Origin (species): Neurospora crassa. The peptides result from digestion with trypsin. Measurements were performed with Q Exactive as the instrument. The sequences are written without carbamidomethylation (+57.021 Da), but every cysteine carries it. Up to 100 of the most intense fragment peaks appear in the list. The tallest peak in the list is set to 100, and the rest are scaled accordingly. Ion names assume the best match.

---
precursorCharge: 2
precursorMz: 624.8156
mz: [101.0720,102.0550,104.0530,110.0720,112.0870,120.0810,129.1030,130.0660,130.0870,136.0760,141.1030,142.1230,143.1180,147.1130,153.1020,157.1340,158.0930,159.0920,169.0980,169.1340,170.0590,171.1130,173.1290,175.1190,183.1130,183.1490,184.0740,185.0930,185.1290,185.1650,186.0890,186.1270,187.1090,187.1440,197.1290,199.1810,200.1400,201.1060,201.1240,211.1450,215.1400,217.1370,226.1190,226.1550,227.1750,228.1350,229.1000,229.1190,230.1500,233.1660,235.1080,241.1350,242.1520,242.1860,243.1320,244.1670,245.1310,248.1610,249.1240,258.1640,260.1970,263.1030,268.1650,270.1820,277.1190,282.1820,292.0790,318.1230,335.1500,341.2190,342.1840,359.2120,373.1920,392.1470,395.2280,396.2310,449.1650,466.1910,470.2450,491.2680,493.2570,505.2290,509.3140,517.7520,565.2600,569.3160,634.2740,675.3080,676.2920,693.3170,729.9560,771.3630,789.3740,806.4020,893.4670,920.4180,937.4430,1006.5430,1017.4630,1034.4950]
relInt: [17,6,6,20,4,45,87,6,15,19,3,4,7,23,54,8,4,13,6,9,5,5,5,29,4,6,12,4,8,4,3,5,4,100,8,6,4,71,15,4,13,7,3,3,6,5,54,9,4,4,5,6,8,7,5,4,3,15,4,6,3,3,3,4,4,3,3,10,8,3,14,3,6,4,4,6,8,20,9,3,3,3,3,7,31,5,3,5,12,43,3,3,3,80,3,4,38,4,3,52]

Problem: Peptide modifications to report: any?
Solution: No.

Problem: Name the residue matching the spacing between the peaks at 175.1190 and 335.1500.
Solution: The two peaks differ by 160.0310; this matches cysteine (C) with carbamidomethylation, residue mass 160.0306.

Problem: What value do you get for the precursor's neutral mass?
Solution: 1247.617 Da; that is (m/z − 1.00728) times 2.

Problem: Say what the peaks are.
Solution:
mz,ion
101.0720,immonium Q
104.0530,immonium M
112.0870,immonium R-NH3
158.0930,y1-NH3
175.1190,y1
187.1440,a2
197.1290,b2-H2O
215.1400,b2
318.1230,y2-NH3
335.1500,y2
341.2190,int LQV
342.1840,int LPM
373.1920,int MLQ
449.1650,y3-NH3
466.1910,y3
470.2450,int PMLQ
517.7520,y8²⁺
565.2600,y4
569.3160,int PMLQV
676.2920,y5-NH3
693.3170,y5
789.3740,y6-NH3
806.4020,y6
920.4180,y7-NH3
937.4430,y7
1017.4630,y8-NH3
1034.4950,y8

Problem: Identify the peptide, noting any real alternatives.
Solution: TLPMLQVMCR
Assignment confidence: 0.99